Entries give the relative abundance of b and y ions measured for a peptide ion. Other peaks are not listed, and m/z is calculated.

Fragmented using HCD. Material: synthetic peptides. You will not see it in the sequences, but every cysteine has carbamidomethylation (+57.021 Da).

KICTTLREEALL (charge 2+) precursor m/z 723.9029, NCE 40
1205.620 / 100.00 = y10
1045.589 / 35.57 = y9
1318.703 / 26.67 = y11
566.295 / 17.78 = b9++
730.409 / 15.56 = y6
242.186 / 13.33 = b2
944.541 / 13.33 = y8
1131.583 / 13.33 = b9
132.102 / 11.11 = y1
245.186 / 11.11 = y2
601.814 / 8.89 = b10++
843.493 / 8.89 = y7
1202.620 / 6.67 = b10
402.217 / 4.45 = b3
1002.540 / 4.45 = b8

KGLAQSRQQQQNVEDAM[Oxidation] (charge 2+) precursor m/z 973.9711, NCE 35
855.930 / 100.00 = b15++
684.361 / 73.00 = b12++
733.895 / 54.98 = b13++
798.416 / 49.00 = b14++
166.053 / 37.99 = y1
891.448 / 37.99 = b16++
237.090 / 30.00 = y2
627.339 / 21.00 = b11++
997.554 / 17.00 = b9
1125.612 / 15.00 = b10
352.117 / 13.00 = y3
370.245 / 13.00 = b4
1253.671 / 11.00 = b11
481.160 / 10.00 = y4
741.437 / 10.00 = b7
869.495 / 10.00 = b8
299.208 / 9.00 = b3
186.124 / 8.00 = b2
563.310 / 8.00 = b10++
580.228 / 7.00 = y5
498.303 / 6.00 = b5
1367.714 / 5.00 = b12
585.336 / 3.00 = b6
694.271 / 3.00 = y6
822.330 / 3.00 = y7
499.281 / 2.00 = b9++
909.924 / 2.00 = y16++
1466.782 / 2.00 = b13
950.388 / 1.00 = y8

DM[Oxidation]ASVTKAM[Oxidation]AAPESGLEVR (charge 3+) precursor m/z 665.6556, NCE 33
886.463 / 100.00 = y8
263.070 / 50.00 = b2
660.367 / 30.00 = y6
443.735 / 20.00 = y8++
334.107 / 16.00 = b3
274.187 / 15.00 = y2
789.410 / 13.00 = y7
175.119 / 12.00 = y1
957.500 / 10.00 = y9
1028.537 / 9.00 = y10
738.380 / 8.00 = y14++
573.336 / 7.00 = y5
866.949 / 7.00 = y17++
831.430 / 6.00 = y16++
421.139 / 5.00 = b4
484.215 / 5.00 = b9++
687.856 / 4.00 = y13++
1246.610 / 4.00 = y12
479.254 / 3.00 = y9++
1175.573 / 3.00 = y11
403.230 / 2.00 = y3
410.697 / 2.00 = b8++
519.733 / 2.00 = b10++
621.255 / 2.00 = b6
787.914 / 2.00 = y15++
820.387 / 2.00 = b8
1109.497 / 2.00 = b11
1038.459 / 1.00 = b10